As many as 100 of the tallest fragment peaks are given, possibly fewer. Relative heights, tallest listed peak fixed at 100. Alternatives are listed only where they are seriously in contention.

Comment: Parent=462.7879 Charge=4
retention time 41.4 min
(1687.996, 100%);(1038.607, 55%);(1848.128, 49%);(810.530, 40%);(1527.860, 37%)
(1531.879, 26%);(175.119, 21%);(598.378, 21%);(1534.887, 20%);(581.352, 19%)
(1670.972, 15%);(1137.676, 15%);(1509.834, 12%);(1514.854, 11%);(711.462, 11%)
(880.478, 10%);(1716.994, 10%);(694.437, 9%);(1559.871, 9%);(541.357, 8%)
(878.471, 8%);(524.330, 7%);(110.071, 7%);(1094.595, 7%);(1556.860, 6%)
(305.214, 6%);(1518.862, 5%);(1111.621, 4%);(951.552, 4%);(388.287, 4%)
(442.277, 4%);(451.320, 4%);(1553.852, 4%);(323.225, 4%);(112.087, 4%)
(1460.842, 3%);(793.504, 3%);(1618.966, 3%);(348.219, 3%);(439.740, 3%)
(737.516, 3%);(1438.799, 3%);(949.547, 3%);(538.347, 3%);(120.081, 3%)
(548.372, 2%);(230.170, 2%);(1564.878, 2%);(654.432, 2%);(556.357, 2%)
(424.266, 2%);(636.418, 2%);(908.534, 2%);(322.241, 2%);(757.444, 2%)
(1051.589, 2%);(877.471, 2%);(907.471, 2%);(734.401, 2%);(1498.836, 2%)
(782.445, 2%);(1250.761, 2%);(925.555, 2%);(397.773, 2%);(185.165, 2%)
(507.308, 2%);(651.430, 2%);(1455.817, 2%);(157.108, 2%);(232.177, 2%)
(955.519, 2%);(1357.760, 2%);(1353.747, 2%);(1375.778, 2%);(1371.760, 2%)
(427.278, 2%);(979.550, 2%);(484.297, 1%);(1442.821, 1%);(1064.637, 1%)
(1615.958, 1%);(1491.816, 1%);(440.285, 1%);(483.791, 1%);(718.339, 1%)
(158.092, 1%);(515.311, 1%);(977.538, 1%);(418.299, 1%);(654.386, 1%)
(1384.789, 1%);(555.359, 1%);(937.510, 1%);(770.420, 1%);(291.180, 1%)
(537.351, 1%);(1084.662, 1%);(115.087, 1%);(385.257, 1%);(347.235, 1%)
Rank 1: (tmtpro)-K(tmtpro)GEDVLGPLRR (99%)
Intensity explained: 43%
Source protein: Methionine--tRNA ligase, cytoplasmic (Mars1, D3Z941)
Location: 109-119
Species: Rattus norvegicus
Neutral mass: 1847.122 Da
Order not shown by the fragments: P8-R10
Labelled peaks: 175.119 y1; 541.357 y4; 598.378 y5; 711.462 y6; 810.530 y7; 925.555 y8; 1111.621 y10; 737.516 b1; 397.773 b2^2; 1038.607 b4; 1137.676 b5; 1250.761 b6; 157.108 y1-H2O; 158.092 y1-NH3; 427.278 y3-NH3; 524.330 y4-NH3; 581.352 y5-NH3; 291.180 y5-NH3^2; 694.437 y6-NH3; 793.504 y7-NH3; 908.534 y8-NH3; 1094.595 y10-NH3; 1848.128 parent; 424.266 internal GPLR; 112.087 imm(R-NH3); 305.214 intact tag

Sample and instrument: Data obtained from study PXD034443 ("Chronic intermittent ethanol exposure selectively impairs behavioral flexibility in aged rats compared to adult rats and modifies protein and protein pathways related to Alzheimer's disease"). Material from Rattus norvegicus was analysed. Sample details: material: hippocampus; time: aged (70 weeks old at start); tmt mix: ethanol gavage and water gavage rats; fraction: 12. Cleavage enzyme: trypsin. For these measurements the instrument was Q Exactive HF.